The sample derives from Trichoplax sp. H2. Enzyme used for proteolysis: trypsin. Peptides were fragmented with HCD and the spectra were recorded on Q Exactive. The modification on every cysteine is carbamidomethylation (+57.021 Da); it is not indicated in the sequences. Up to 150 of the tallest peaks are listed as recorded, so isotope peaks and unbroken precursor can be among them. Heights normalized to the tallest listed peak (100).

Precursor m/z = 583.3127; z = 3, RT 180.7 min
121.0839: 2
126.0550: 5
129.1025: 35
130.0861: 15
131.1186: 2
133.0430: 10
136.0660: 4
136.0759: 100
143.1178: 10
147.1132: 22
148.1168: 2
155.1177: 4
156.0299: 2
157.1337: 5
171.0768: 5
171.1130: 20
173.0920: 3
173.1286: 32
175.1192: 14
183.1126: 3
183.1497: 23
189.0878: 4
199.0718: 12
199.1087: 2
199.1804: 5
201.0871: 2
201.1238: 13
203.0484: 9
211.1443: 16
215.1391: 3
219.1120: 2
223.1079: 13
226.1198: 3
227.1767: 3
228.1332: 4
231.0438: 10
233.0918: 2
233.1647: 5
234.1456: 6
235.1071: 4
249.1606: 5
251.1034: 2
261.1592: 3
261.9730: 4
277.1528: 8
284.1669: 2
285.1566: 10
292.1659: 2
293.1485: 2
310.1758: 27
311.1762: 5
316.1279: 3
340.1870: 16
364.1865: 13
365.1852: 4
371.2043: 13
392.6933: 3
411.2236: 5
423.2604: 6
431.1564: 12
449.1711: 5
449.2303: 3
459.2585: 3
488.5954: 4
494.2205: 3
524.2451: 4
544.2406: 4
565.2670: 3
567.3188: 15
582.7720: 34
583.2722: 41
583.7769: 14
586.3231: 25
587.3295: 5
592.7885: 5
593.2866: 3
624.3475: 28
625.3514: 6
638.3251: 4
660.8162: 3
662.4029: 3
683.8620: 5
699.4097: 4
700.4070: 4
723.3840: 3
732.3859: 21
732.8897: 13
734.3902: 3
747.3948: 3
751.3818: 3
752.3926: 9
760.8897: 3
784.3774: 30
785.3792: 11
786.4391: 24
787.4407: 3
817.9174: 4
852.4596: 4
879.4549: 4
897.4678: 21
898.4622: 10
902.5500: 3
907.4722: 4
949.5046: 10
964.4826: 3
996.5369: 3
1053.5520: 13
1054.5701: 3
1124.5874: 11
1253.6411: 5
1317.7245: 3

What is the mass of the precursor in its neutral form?
1746.916 Da [(m/z − 1.00728) × 3].

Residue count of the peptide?
17 residues long.

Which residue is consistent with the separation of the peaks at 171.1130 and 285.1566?
The spacing of 114.0436 matches asparagine (N), whose residue mass is 114.0429.

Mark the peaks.
129.1025 -> y1-H2O, 130.0861 -> y1-NH3, 133.0430 -> C(cam) immonium, 143.1178 -> a2, 147.1132 -> y1, 148.1168 -> y1 13C, 171.1130 -> b2, 228.1332 -> int(AGV), 234.1456 -> y2, 284.1669 -> y5^2, 285.1566 -> b3, 340.1870 -> int(PLE), 365.1852 -> b4-NH3, 371.2043 -> y3, 392.6933 -> y7^2, 411.2236 -> int(PLEA), 449.2303 -> y8^2, 488.5954 -> y14^3, 567.3188 -> y5, 683.8620 -> y13^2, 723.3840 -> y14-H2O^2, 732.3859 -> y14^2, 732.8897 -> y14^2 13C, 734.3902 -> b8-H2O, 752.3926 -> b8, 784.3774 -> y7, 785.3792 -> y7 13C, 817.9174 -> y16^2, 879.4549 -> y8-H2O, 897.4678 -> y8, 996.5369 -> y9, 1053.5520 -> y10, 1124.5874 -> b11, 1253.6411 -> y12

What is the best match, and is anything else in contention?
{"IGNPLEAGVLCGPVHSK": "high, 99%"}
Probable second peptide in the scan: ESYSIYIYK/2 at m/z 583.29, with 310.1758 -> y2, 423.2604 -> y3, 586.3231 -> y4, 699.4097 -> y5, 786.4391 -> y6, 949.5046 -> y7